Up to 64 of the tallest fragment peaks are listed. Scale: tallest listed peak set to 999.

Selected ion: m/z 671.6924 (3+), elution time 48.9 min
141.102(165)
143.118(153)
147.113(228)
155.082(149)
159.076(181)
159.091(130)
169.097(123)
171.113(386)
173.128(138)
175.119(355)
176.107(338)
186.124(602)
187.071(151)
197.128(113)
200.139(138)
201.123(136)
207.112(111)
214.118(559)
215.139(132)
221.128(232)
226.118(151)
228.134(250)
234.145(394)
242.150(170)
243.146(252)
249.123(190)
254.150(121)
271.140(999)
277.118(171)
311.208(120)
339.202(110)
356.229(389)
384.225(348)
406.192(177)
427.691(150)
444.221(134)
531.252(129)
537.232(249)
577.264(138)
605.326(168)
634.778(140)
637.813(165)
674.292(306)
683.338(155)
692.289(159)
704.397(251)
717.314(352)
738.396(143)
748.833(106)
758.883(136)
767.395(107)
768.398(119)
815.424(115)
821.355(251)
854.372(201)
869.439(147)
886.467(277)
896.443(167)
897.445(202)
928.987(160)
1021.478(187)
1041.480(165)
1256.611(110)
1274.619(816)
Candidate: [+57.0215]-VGGLLGGKPGVTVFHMGDSK (confidence 85%)
PTMs: carbamidomethylation on the N-terminus
Monoisotopic mass: 2012.0513 Da
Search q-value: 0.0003
Protein: Isoaspartyl dipeptidase (iadA, P39377)
Location: 187-206
Measured neutral mass: 2012.055 Da
Peak labels: 143.118 = internal GL-CO, 147.113 = y1, 155.082 = internal PG, 171.113 = internal GL, 173.128 = internal VT-CO, 186.124 = a2, 201.123 = internal VT, 214.118 = b2, 228.134 = internal GGL, 234.145 = y2, 243.146 = a3, 254.150 = internal PGV, 271.140 = b3, 356.229 = a4, 384.225 = b4, 406.192 = y4, 537.232 = y5, 637.813 = y12²⁺, 674.292 = y6, 758.883 = y15²⁺, 815.424 = y16²⁺, 821.355 = y7, 928.987 = y19²⁺, 1021.478 = y9, 1256.611 = y12-H2O, 1274.619 = y12

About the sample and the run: The sample was taken from Escherichia coli. The peptides come from proteins digested with trypsin. Instrument: Q Exactive, HCD.